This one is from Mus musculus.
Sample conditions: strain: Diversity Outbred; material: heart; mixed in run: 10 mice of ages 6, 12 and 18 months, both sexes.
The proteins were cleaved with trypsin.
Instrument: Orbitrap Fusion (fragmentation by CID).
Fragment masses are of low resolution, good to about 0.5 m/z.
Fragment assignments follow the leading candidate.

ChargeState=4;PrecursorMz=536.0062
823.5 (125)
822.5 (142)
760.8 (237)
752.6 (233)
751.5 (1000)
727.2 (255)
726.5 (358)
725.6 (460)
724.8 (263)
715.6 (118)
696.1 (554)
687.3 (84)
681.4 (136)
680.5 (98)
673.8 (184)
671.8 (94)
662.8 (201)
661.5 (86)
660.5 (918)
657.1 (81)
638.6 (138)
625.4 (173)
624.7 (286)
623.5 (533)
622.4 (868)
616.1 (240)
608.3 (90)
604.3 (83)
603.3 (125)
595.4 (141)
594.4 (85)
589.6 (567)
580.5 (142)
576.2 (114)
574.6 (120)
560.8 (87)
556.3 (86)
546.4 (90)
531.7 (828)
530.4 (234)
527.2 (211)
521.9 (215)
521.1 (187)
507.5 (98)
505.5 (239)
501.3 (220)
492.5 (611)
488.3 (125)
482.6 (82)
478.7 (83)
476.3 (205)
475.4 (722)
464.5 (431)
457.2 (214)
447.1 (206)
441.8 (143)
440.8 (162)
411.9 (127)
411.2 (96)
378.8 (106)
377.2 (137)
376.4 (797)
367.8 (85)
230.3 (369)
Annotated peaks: no assignments
Potential peptides: unidentified